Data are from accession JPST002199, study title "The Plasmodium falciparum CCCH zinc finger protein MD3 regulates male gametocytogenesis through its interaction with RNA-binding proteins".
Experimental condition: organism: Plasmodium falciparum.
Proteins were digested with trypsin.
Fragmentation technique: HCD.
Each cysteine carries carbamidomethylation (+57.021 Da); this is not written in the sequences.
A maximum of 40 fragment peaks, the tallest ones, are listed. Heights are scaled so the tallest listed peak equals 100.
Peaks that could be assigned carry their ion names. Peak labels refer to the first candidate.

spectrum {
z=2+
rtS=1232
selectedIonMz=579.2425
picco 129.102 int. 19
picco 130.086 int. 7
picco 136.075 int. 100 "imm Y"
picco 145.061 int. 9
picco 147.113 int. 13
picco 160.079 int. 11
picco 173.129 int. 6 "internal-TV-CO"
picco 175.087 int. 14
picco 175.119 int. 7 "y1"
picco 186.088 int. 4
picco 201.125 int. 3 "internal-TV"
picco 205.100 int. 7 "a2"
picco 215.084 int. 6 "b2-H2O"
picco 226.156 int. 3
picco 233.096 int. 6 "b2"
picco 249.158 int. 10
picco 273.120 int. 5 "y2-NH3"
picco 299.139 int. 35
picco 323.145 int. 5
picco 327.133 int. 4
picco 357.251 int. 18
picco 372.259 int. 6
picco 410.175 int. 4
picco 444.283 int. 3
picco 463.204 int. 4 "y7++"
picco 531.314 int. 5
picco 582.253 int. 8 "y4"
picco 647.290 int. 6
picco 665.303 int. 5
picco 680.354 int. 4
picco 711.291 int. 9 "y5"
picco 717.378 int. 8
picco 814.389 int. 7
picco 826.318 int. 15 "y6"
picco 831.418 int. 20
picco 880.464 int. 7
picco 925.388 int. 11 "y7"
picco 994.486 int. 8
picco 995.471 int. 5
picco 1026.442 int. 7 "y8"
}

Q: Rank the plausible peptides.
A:
1. MTVDEYEDR | 99%
Apparently also in the isolation window: YYNGESSPLK, charge 2, m/z 579.28; its peaks: 147.113 -> y1 | 327.133 -> b2 | 357.251 -> y3 | 444.283 -> y4 | 531.314 -> y5 | 717.378 -> y7 | 831.418 -> y8 | 994.486 -> y9